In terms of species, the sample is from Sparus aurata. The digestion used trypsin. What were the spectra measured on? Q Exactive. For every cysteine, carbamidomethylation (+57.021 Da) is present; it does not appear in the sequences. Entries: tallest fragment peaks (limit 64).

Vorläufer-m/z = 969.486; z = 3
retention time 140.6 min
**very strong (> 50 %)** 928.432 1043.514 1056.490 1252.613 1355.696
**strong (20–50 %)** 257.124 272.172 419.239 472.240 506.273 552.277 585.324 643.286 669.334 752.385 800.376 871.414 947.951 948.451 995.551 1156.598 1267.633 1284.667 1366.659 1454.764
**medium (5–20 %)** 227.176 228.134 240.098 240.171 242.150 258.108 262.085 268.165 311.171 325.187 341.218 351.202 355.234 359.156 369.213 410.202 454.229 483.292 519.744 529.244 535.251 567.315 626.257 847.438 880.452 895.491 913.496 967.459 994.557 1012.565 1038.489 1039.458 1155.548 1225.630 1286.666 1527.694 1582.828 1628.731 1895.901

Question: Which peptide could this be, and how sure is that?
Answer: LTEQILNTVPGITCNPVQGAMYSFPR
Match confidence: confident, 98%
Other candidates: nothing close

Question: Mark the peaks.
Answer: 228.134 -> int(LN), 240.098 -> int(EQ-H2O), 242.150 -> int(QI), 257.124 -> int(QGA), 258.108 -> int(EQ), 262.085 -> int(TC), 268.165 -> int(PGI), 272.172 -> y2+, 311.171 -> int(NPV), 325.187 -> int(PVQ), 341.218 -> int(ILN), 359.156 -> int(TEQ), 369.213 -> int(PGIT), 419.239 -> y3+, 454.229 -> b4-H2O+, 472.240 -> b4+, 506.273 -> y4+, 519.744 -> y9-H2O++, 529.244 -> int(PGITC), 567.315 -> b5-H2O+, 585.324 -> b5+, 643.286 -> int(PGITCN), 669.334 -> y5+, 800.376 -> y6+, 871.414 -> y7+, 895.491 -> b8-H2O+, 913.496 -> b8+, 928.432 -> y8+, 947.951 -> y17++, 948.451 -> y17++ M+1, 994.557 -> b9-H2O+, 1012.565 -> b9+, 1038.489 -> y9-H2O+, 1039.458 -> y9-NH3+, 1056.490 -> y9+, 1155.548 -> y10+, 1252.613 -> y11+, 1366.659 -> y12+
Another precursor seems to contribute: LLQQVAQIYQSIEFTR/2 at m/z 969.03, with 227.176 -> b2+, 355.234 -> b3+, 483.292 -> b4+, 552.277 -> y4+, 880.452 -> y7+, 1043.514 -> y8+, 1156.598 -> y9+, 1355.696 -> y11+, 1454.764 -> y12+, 1582.828 -> y13+